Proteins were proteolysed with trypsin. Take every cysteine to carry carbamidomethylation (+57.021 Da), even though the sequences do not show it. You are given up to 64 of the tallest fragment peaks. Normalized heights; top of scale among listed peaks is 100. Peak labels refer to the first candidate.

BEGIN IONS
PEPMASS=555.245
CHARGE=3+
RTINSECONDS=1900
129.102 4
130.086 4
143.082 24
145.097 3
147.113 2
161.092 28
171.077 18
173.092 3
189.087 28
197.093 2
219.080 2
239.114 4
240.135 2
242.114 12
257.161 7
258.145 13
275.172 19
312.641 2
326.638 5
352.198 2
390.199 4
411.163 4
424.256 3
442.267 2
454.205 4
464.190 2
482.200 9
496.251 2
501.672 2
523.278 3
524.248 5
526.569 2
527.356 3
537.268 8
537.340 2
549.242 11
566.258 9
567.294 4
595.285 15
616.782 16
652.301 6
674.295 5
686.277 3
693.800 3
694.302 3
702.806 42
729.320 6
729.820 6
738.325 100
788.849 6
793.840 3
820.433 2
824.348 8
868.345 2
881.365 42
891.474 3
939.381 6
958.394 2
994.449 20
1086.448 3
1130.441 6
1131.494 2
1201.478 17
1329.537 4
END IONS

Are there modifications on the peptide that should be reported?
No, there is none to report.

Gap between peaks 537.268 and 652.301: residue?
The step is 115.033; aspartate (D) has residue mass 115.027 and matches it.

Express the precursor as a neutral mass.
1662.713 Da = 3 × (m/z − 1.00728).

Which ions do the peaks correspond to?
147.113 -> y1 +K, 275.172 -> y2 +Q, 390.199 -> y3 +D, 537.268 -> y4 +F, 652.301 -> y5 +D, 824.348 -> y7 +GD, 881.365 -> y8 +G, 994.449 -> y9 +L, 566.258 -> y10(2+) +H, 616.782 -> y11(2+) +T, 674.295 -> y12(2+) +D, 702.806 -> y13(2+) +G, 738.325 -> y14(2+) +A, 788.849 -> y15(2+) +T, 189.087 -> b2 +ST, 129.102 -> y1-H2O, 130.086 -> y1-NH3, 257.161 -> y2-H2O, 258.145 -> y2-NH3, 693.800 -> y13-H2O(2+), 729.320 -> y14-H2O(2+), 171.077 -> b2-H2O, 242.114 -> b3-H2O, 326.638 -> b7-H2O(2+), 686.277 -> b14-H2O(2+), 161.092 -> a2, 549.242 -> precursor-H2O(3+), 145.097 -> internal TA-CO, 173.092 -> internal TA, 239.114 -> internal TH, 352.198 -> internal THL, 411.163 -> internal GDTH, 694.302 -> y13-H2O(2+) isotope, 729.820 -> y14-H2O(2+) isotope

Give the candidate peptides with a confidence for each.
STAGDTHLGGDDFDQK
P(correct): 99%

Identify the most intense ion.
Identity of m/z 738.325: y14(2+) - the last 14 residues (AGDTHLGGDDFDQK), charge 2+.